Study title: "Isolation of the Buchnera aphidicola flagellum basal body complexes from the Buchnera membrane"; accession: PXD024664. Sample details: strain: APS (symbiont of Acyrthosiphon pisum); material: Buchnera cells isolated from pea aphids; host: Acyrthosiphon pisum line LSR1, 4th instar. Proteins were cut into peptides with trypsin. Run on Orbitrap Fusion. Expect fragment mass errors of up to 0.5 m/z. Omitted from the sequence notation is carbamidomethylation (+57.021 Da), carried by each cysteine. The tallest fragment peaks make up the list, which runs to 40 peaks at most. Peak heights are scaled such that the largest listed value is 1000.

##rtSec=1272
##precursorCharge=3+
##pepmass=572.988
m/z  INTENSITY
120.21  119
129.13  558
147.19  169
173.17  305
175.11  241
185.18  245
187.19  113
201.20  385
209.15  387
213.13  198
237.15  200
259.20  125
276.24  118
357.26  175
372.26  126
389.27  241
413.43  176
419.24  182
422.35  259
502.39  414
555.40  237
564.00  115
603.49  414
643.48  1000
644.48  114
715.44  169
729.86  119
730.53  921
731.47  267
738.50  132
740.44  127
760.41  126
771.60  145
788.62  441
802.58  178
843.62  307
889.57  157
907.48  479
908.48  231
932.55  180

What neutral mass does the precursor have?
1715.942 Da, calculated as (m/z − 1.00728) × 3.

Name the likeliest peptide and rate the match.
{"IKDKDDLTGQTLITR": "99%"}

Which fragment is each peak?
- y7+, 788.62
- y4+, 502.39
- y5+, 603.49
- y6+, 731.47
- y3+, 389.27
- y1+, 175.11
- y14++, 802.58
- b3+, 357.26
- b6+, 715.44
- y8+, 889.57
- y13++, 738.50
- y3-NH3+ or b10+++, 372.26
- y2-NH3+, 259.20
- y2+, 276.24

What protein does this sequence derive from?
Adenylate kinase (adk, P57556), residues 142 to 156.

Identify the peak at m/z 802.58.
What appears at m/z 802.58 is y14++, namely the last 14 residues (KDKDDLTGQTLITR), charge 2+.